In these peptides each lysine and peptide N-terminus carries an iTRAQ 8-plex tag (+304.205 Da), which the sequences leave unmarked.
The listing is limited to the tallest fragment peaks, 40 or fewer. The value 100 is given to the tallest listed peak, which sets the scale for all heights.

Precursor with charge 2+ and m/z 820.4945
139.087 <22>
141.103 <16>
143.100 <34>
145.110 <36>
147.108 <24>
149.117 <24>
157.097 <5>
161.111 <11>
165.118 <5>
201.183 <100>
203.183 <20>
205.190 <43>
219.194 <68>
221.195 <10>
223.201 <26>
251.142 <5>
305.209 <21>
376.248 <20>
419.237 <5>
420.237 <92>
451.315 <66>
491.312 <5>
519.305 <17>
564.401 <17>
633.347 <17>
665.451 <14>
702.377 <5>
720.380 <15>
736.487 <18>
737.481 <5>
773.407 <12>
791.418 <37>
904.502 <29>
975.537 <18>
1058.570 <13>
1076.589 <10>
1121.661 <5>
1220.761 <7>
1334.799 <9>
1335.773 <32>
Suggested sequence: DVNSAIATIK
Match probability: 99%
Other possibilities: none in contention
Formula: C58[13C]14H126N18[15N]2O22 | Monoisotopic mass: 1638.9766 Da | Precursor error: -1.3 ppm | Measured neutral mass: 1638.974 Da | Order not fixed by the main ion series: none
Assigned peaks:
305.209  cleaved tag
420.237  b1
451.315  y1
491.312  a2
519.305  b2
564.401  y2
633.347  b3
665.451  y3
702.377  b4-H2O
720.380  b4
736.487  y4
773.407  b5-H2O
791.418  b5
904.502  b6
975.537  b7
1058.570  b8-H2O
1076.589  b8
1121.661  y8
1220.761  y9

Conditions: The analysed material came from Acanthochromis polyacanthus. Conditions of this sample: material: whole brain; time: juvenile, 5 weeks old; extract: protein, tryptic peptides, SCX fractionated; mixed channels: control and elevated CO2 (short-term, long-term, inter-generational) for sensitive and tolerant parental phenotypes. Enzyme used for proteolysis: trypsin. Instrument | Q Exactive HF.